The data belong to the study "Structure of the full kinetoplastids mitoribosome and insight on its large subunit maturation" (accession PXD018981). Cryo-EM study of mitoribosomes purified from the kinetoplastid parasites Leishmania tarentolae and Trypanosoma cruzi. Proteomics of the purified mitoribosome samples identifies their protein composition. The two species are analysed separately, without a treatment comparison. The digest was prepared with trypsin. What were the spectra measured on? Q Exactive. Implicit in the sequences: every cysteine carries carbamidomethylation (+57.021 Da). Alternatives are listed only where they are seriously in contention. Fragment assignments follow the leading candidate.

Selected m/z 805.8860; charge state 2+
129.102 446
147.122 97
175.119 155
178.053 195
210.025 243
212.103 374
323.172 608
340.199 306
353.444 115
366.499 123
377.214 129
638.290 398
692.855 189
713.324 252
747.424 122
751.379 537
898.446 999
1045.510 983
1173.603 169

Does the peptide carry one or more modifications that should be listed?
Yes. To be listed: cyclisation to pyroglutamate on the N-terminus.

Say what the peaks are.
| m/z | ion |
|---|---|
| 175.12 | y1 +R |
| 377.21 | y3 +TT |
| 638.29 | y5 +TC |
| 751.38 | y6 +I |
| 898.45 | y7 +F |
| 1045.51 | y8 +F |
| 1173.60 | y9 +K |
| 692.86 | y11++ +PN |
| 713.32 | b6 |
| 212.10 | int(PN) |
| 340.20 | int(PNK) |

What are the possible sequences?
(-17.03)-QDPNKFFITCTTR
Match probability: 0.99
Alternatives: none